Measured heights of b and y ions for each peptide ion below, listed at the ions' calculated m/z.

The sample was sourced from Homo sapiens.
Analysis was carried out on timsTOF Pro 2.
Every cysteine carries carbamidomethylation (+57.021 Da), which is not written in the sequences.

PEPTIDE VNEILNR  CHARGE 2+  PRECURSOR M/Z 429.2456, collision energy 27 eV
1. 644.373:100 (y5)
2. 758.416:58 (y6)
3. 402.246:53 (y3)
4. 515.330:49 (y4)
5. 214.119:29 (b2)
6. 289.162:27 (y2)
7. 343.161:26 (b3)
8. 456.245:12 (b4)

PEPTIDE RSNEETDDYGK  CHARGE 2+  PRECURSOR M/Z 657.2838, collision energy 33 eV
1. 367.198:100 (y3)
2. 827.342:88 (y7)
3. 482.225:61 (y4)
4. 487.226:49 (b4)
5. 1110.433:49 (b9)
6. 832.343:45 (b7)
7. 947.370:29 (b8)
8. 717.316:20 (b6)

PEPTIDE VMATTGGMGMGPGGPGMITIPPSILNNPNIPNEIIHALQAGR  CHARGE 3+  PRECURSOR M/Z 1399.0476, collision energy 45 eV
1. 1141.124:100 (y21++)
2. 992.540:93 (y18++)
3. 659.865:83 (y12++)
4. 1246.193:82 (y23++)
5. 806.354:68 (b9)
6. 752.416:67 (y7)
7. 978.584:63 (y9)
8. 994.415:55 (b11)
9. 504.249:45 (b5)
10. 1189.651:43 (y22++)
11. 302.153:40 (b3)
12. 431.236:40 (y4)
13. 561.270:40 (b6)
14. 937.394:37 (b10)
15. 749.332:22 (b8)
16. 821.955:17 (y15++)
17. 1205.511:17 (b14)

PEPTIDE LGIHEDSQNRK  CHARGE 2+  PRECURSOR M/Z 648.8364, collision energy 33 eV
1. 632.347:100 (y5)
2. 421.256:94 (b4)
3. 747.374:89 (y6)
4. 876.417:89 (y7)
5. 550.298:76 (b5)
6. 880.416:73 (b8)
7. 1013.476:56 (y8)
8. 417.257:54 (y3)
9. 994.459:54 (b9)
10. 665.325:36 (b6)
11. 545.315:30 (y4)
12. 1150.560:30 (b10)

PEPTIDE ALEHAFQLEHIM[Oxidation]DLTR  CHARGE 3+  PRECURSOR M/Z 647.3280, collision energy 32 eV
1. 776.367:100 (b13++)
2. 399.201:73 (b7++)
3. 878.428:73 (y14++)
4. 451.230:53 (b4)
5. 651.313:50 (y5)
6. 709.858:48 (y11++)
7. 588.793:46 (b10++)
8. 1030.499:45 (y8)
9. 314.171:42 (b3)
10. 764.397:42 (y6)
11. 515.753:41 (y8++)
12. 451.232:38 (y7++)
13. 901.456:35 (y7)
14. 636.324:33 (y10++)
15. 276.167:32 (y2)
16. 745.377:32 (y12++)
17. 669.336:31 (b6)
18. 813.906:29 (y13++)
19. 389.251:26 (y3)
20. 797.394:25 (b7)
21. 522.267:23 (b5)
22. 832.909:23 (b14++)
23. 504.278:10 (y4)

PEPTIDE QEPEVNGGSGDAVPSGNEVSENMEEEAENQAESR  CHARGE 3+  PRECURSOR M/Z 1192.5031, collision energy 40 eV
1. 1168.483:100 (y21++)
2. 262.151:40 (y2)
3. 462.231:33 (y4)
4. 704.332:29 (y6)
5. 876.852:29 (y15++)
6. 1218.017:21 (y22++)
7. 391.194:20 (y3)
8. 904.412:20 (y8)
9. 926.387:20 (y16++)
10. 590.289:19 (y5)
11. 583.272:16 (b5)
12. 833.336:16 (y14++)
13. 1076.440:16 (y19++)
14. 990.908:14 (y17++)
15. 1033.454:13 (y9)
16. 484.204:12 (b4)
17. 711.794:11 (y12++)
18. 1383.076:11 (y26++)
19. 1253.535:10 (y23++)
20. 833.375:10 (y7)
21. 1119.956:10 (y20++)
22. 1291.540:10 (y11)
23. 1440.097:10 (y28++)
24. 768.815:9 (y13++)
25. 646.273:9 (y11++)
26. 517.231:9 (y9++)
27. 1047.929:9 (y18++)
28. 1411.586:8 (y27++)
29. 1162.497:8 (y10)
30. 1311.049:8 (y24++)
31. 1240.544:5 (b13)
32. 258.108:4 (b2)
33. 1422.580:4 (y12)

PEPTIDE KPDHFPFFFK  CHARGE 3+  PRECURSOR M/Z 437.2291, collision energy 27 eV
1. 588.318:100 (y4)
2. 478.241:93 (b4)
3. 294.181:82 (y2)
4. 341.182:67 (b3)
5. 343.189:60 (y5++)
6. 542.766:58 (y8++)
7. 685.371:54 (y5)
8. 441.250:52 (y3)
9. 625.309:50 (b5)
10. 435.219:50 (b7++)
11. 485.253:50 (y7++)
12. 582.287:49 (b9++)
13. 361.685:48 (b6++)
14. 832.439:47 (y6)
15. 226.155:41 (b2)
16. 508.753:39 (b8++)
17. 313.158:33 (b5++)
18. 722.362:21 (b6)
19. 591.293:20 (y9++)
20. 869.430:20 (b7)
21. 1016.499:10 (b8)

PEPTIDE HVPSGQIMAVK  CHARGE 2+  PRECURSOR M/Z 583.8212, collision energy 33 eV
1. 930.508:100 (y9)
2. 237.135:98 (b2)
3. 246.181:61 (y2)
4. 561.343:50 (y5)
5. 1029.576:36 (y10)
6. 921.461:35 (b9)
7. 317.218:30 (y3)
8. 719.383:22 (b7)
9. 746.423:20 (y7)
10. 448.259:17 (y4)
11. 334.187:9 (b3)
12. 606.299:8 (b6)
13. 689.401:8 (y6)

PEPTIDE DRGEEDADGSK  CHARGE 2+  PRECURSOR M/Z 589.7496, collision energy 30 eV
1. 477.230:100 (y5)
2. 702.269:100 (b6)
3. 458.199:94 (b4)
4. 945.354:92 (b9)
5. 406.193:88 (y4)
6. 721.300:88 (y7)
7. 1032.386:53 (b10)
8. 291.166:47 (y3)
9. 773.306:47 (b7)
10. 587.242:43 (b5)
11. 888.333:22 (b8)

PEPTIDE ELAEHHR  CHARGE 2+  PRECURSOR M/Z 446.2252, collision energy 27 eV
1. 578.279:100 (y4)
2. 312.178:82 (y2)
3. 314.171:61 (b3)
4. 649.316:59 (y5)
5. 449.237:48 (y3)
6. 762.401:46 (y6)
7. 580.273:12 (b5)

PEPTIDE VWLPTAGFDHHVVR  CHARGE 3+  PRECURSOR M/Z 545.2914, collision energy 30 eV
1. 618.318:100 (y11++)
2. 286.155:80 (b2)
3. 569.791:57 (y10++)
4. 647.374:45 (y5)
5. 519.267:41 (y9++)
6. 381.704:38 (y6++)
7. 668.377:36 (b6)
8. 324.190:36 (y5++)
9. 510.315:36 (y4)
10. 674.860:35 (y12++)
11. 762.401:34 (y6)
12. 373.256:32 (y3)
13. 455.238:31 (y7++)
14. 483.749:27 (y8++)
15. 767.899:27 (y13++)
16. 966.490:26 (y8)
17. 1235.628:25 (y11)
18. 562.780:20 (b10++)
19. 399.239:18 (b3)
20. 597.340:18 (b5)
21. 1037.528:15 (y9)
22. 274.187:14 (y2)
23. 1138.575:14 (y10)
24. 909.469:8 (y7)

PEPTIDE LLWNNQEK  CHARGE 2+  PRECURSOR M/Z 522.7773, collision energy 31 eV
1. 818.379:100 (y6)
2. 632.300:64 (y5)
3. 518.257:51 (y4)
4. 931.463:49 (y7)
5. 527.298:42 (b4)
6. 769.399:41 (b6)
7. 227.175:24 (b2)
8. 276.155:20 (y2)
9. 404.214:18 (y3)
10. 413.255:9 (b3)

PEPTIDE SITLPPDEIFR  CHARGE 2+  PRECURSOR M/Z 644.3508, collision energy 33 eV
1. 873.446:100 (y7)
2. 776.394:64 (y6)
3. 302.171:63 (b3)
4. 1087.578:49 (y9)
5. 679.341:34 (y5)
6. 415.255:27 (b4)
7. 322.187:12 (y2)